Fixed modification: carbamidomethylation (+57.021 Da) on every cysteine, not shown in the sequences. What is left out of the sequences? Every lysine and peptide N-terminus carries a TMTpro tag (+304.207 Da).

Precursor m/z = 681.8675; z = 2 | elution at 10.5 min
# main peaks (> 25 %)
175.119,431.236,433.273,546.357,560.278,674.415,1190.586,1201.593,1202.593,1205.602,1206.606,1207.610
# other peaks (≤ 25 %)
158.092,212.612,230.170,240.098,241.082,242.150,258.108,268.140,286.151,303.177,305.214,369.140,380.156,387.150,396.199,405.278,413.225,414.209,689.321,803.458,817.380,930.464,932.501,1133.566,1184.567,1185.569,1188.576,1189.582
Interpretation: QLQEEQQR
P(correct): 0.99
Neutral mass: 1361.720 Da
Residues the ladder does not order: none
Peak labels: y(1)-NH3 158.092 | y(1) 175.119 | int QE-H2O 240.098 | int LQ 242.150 | int QE 258.108 | y(2)-NH3 286.151 | y(2) 303.177 | cleaved tag 305.214 | int QEE-H2O 369.140 | int QEE 387.150 | a(1) 405.278 | y(3)-H2O 413.225 | y(3)-NH3 414.209 | y(3) 431.236 | b(1) 433.273 | b(2) 546.357 | y(4) 560.278 | b(3) 674.415 | y(5) 689.321 | b(4) 803.458 | y(6) 817.380 | y(7) 930.464 | b(5) 932.501

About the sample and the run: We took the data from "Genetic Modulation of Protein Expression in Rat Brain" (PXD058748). The analysed material came from Rattus norvegicus. Proteins were proteolysed with trypsin. Spectra were acquired by HCD fragmentation; the instrument was Orbitrap Fusion.